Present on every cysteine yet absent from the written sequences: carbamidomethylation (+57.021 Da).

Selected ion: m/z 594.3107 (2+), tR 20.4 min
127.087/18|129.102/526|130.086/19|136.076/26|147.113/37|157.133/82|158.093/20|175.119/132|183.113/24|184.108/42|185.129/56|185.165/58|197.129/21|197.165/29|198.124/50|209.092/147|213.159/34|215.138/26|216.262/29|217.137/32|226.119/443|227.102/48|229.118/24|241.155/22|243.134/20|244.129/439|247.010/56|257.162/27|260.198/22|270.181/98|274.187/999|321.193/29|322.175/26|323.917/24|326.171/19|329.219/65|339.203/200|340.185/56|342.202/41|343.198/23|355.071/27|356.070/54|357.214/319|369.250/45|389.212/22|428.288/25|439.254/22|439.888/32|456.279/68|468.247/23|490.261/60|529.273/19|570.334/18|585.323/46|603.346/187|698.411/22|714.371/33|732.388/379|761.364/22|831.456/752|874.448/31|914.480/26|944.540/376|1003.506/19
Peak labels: 147.113 [y(1) +K], 260.198 [y(2) +I], 761.364 [y(6)], 874.448 [y(7) +I], 1003.506 [y(8) +E], 185.129 [b(2) +AL], 129.102 [y(1)-H2O], 130.086 [y(1)-NH3], 357.214 [y(3)-NH3], 157.133 [a(2)]
Peptide: ALEIEEENIK
Chance of being right: 0.90
Bonds covered: 5 of 9
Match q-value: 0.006
Source protein: T-complex protein 1 subunit gamma (H312_01014, A0A059F3Q1)
Residues: 261-270
Protein's organism: Anncaliia algerae
Residues whose order the peaks leave open: A1-L2, E5-N8

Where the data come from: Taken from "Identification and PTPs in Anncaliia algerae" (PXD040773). The sample was taken from Anncaliia algerae. Experimental condition: material: purified polar tubes from germinated spores; extract: total extract: 2.5% SDS with 100 mM DTT. Peptides were produced with trypsin as the protease. Which instrument and fragmentation? Q Exactive HF and HCD.